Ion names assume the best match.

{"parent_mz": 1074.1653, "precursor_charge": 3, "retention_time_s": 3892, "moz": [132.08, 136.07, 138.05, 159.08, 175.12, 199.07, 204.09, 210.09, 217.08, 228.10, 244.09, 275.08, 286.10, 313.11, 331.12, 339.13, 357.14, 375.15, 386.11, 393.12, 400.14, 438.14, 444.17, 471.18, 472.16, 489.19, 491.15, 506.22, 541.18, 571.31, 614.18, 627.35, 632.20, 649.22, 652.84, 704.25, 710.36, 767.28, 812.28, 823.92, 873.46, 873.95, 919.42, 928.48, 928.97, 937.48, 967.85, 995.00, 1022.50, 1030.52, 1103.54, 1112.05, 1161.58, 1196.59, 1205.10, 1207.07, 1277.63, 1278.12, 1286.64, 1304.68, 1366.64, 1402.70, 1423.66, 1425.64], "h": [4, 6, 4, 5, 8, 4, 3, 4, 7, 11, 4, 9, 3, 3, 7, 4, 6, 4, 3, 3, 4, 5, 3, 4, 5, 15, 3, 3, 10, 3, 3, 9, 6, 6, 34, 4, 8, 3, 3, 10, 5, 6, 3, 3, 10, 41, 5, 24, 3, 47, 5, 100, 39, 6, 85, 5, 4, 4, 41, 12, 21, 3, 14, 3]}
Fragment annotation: 1112.05 is y18(2+), 1205.10 is y20(2+), 1030.52 is y17(2+), 937.48 is y15(2+), 1286.64 is y21(2+), 1161.58 is y19(2+), 652.84 is y10(2+), 995.00 is y16(2+), 1366.64 is y22(2+), 489.19 is b5, 1423.66 is y23(2+), 1304.68 is y10, 228.10 is b3-18, 928.97 is y15-17(2+), 823.92 is y13(2+), 275.08 is internal-NC(+57.02), 627.35 is y5, 175.12 is y1, 710.36 is y11(2+), 217.08 is internal-SE, 331.12 is internal-SEN, 649.22 is b6, 357.14 is b4-18, 632.20 is b6-17, 136.07 is immonium Y, 1196.59 is y20-17(2+), 1103.54 is y18-17(2+), 873.46 is y14(2+), 159.08 is b2, 472.16 is b5-17, 438.14 is internal-NC(+57.02)Y, 471.18 is b5-18, 199.07 is internal-SE-18, 1278.12 is y21-17(2+), 244.09 is internal-EN, 375.15 is b4, 1277.63 is y21-18(2+), 313.11 is internal-SEN-18, 491.15 is internal-SENC(+57.02), 928.48 is y15-18(2+), 506.22 is internal-NIDY, 812.28 is b7, 571.31 is y9(2+)
Possible sequences:
* ASSENC(+57.02)YSVYADQVNIDYLMNRPQNLR - 99%
Chemical formula: C136H210N40O47S2; Calculated mass: 3219.4713 Da; Matched intensity: 89%; Precursor neutral mass: 3219.474 Da; Residues the ladder does not order: A1-S2, S3-E4, N15-I16, L19-R22, P23-L26

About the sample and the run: The material is from Homo sapiens. Recorded for this sample: material: ejaculated spermatozoa. Proteolysis: trypsin. Precursor fragmentation: HCD.